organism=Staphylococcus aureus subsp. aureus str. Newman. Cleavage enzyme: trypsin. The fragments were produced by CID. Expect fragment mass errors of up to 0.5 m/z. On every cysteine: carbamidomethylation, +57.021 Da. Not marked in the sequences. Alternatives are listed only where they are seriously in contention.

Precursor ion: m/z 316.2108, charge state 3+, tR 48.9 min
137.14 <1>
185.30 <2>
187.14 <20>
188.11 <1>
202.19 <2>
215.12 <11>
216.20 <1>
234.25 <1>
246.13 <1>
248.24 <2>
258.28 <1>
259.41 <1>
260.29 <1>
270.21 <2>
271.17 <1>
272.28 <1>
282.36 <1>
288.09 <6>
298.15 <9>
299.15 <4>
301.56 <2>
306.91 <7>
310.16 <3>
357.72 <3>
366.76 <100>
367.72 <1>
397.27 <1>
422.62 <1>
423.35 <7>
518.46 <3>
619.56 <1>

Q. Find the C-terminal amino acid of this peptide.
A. Lysine, written K.

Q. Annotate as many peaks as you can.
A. y(4) = 518.46, y(6)^2 = 366.76, y(7)^2 = 423.35, y(6)-H2O^2 = 357.72, a(2) = 187.14, b(2) or b(4)^2 = 215.12

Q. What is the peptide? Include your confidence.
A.
#1 TIITHILK[+8.0142]: 98%

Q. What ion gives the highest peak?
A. The identity of the m/z 366.76 peak is y(6)^2: the last 6 residues (ITHILK), charge 2+.

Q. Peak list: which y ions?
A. y4, y6 and y7.